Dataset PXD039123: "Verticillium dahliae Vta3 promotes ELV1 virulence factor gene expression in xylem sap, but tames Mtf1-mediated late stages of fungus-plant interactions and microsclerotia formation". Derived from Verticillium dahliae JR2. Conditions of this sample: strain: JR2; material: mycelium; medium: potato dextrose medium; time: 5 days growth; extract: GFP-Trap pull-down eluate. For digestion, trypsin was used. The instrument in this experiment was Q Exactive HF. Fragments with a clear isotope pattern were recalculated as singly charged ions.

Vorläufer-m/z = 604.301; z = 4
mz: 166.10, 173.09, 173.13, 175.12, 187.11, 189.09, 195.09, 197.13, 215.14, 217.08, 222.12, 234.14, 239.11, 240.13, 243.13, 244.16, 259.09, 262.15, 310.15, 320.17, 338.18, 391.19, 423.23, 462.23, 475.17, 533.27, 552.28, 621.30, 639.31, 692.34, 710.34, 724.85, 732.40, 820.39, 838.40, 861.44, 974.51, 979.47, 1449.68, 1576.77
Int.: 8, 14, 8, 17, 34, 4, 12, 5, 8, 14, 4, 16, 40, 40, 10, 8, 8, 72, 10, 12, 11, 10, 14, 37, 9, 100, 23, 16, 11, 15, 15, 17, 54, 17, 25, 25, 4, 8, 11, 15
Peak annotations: 175.12: y1 +R; 262.15: y2 +S; 391.19: y3 +E; 462.23: y4 +A; 533.27: y5 +A; 732.40: y7 +KA; 861.44: y8 +E; 724.85: y13 2+; 1576.77: y14 +K; 239.11: b2 +HT; 310.15: b3 +A; 423.23: b4 +L; 552.28: b5 +E; 639.31: b6 +S; 710.34: b7 +A; 838.40: b8 +Q; 621.30: b6-H2O; 692.34: b7-H2O; 820.39: b8-H2O; 173.09: internal TA; 189.09: internal ES-CO; 215.14: internal LE-CO; 217.08: internal ES; 243.13: internal LE; 259.09: internal EE; 475.17: internal SEEE
Rank 1: HTALESAQKSEEELEKAAAESR
Est. probability: 99%
Molecular formula: C99H164N30O40
Monoisotopic mass: 2413.1721 Da
Explained intensity: 77%
Bond coverage: 15 of 21
Protein: Glutathione S-transferase GstA (BJF96_g10064, A0A2J8D5A3)